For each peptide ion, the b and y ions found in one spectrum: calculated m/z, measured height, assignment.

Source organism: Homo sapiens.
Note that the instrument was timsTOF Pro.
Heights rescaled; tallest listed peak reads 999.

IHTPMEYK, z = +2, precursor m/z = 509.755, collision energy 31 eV
768.360(710) [y6]
709.334(390) [b6]
667.312(616) [y5]
570.259(999) [y4]
439.219(245) [y3]
352.198(968) [b3]
251.150(69) [b2]

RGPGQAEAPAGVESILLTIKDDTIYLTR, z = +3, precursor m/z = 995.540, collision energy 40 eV
1338.726(335) [y11]
1307.634(219) [b14]
1237.679(522) [y10]
1124.595(380) [y9]
1110.087(580) [b22^2]
997.064(58) [y17^2]
767.379(716) [b8]
669.867(380) [y11^2]
665.398(419) [y5]
654.321(999) [b14^2]

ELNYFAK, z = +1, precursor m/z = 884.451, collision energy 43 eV
755.409(616) [y6]
738.346(709) [b6]
667.309(976) [b5]
642.325(720) [y5]
528.282(906) [y4]
520.240(801) [b4]
357.177(999) [b3]

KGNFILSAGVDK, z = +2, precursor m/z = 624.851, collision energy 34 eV
1120.600(157) [y11]
1102.589(245) [b11]
1063.578(333) [y10]
987.562(138) [b10]
949.535(272) [y9]
888.494(191) [b9]
831.472(276) [b8]
802.467(226) [y8]
760.435(417) [b7]
689.383(999) [y7]
673.403(291) [b6]
576.299(337) [y6]
560.319(333) [b5]
489.267(268) [y5]
418.230(352) [y4]
361.208(318) [y3]
300.167(413) [b3]
262.140(712) [y2]

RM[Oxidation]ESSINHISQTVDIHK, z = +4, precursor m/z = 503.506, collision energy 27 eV
1040.573(179) [y9]
971.436(298) [b8]
927.489(234) [y8]
834.377(353) [b7]
746.399(591) [y13^2]
720.334(532) [b6]
712.399(452) [y6]
650.309(577) [b11^2]
646.341(298) [y11^2]
611.351(467) [y5]
607.250(293) [b5]
586.280(393) [b10^2]
542.764(492) [b9^2]
512.283(557) [y4]
486.222(999) [b8^2]
397.256(273) [y3]
284.172(323) [y2]

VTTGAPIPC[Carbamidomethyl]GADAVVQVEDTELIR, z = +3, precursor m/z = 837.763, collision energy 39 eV
1486.775(313) [y13]
1409.709(391) [b15]
1310.641(156) [b14]
1300.711(343) [y11]
1211.573(596) [b13]
1201.642(144) [y10]
1102.574(554) [y9]
974.515(752) [y8]
936.462(921) [y17^2]
897.450(295) [b9]
875.447(999) [y7]
746.404(132) [y6]
640.366(999) [b7]
631.377(433) [y5]
601.325(180) [y10^2]
530.330(578) [y4]
527.282(500) [b6]
430.230(433) [b5]
401.287(608) [y3]
288.203(716) [y2]

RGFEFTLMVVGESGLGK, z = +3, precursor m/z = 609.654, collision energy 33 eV
1081.550(252) [b9]
982.482(99) [b8]
851.441(214) [b7]
845.473(229) [y9]
746.404(412) [y8]
738.357(633) [b6]
647.336(480) [y7]
637.309(217) [b5]
490.241(999) [b4]
461.272(378) [y5]
369.682(560) [b6^2]

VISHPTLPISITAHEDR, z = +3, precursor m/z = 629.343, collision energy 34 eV
1259.736(241) [b12]
1251.669(251) [y11]
1138.585(472) [y10]
1045.604(401) [b10]
1041.532(71) [y9]
958.572(262) [b9]
928.448(180) [y8]
841.416(251) [y7]
748.435(421) [b7]
728.332(999) [y6]
725.388(170) [y13^2]
635.351(510) [b6]
627.284(353) [y5]
569.796(285) [y10^2]
556.247(449) [y4]
437.251(217) [b4]
419.188(625) [y3]
364.670(347) [y6^2]
213.160(330) [b2]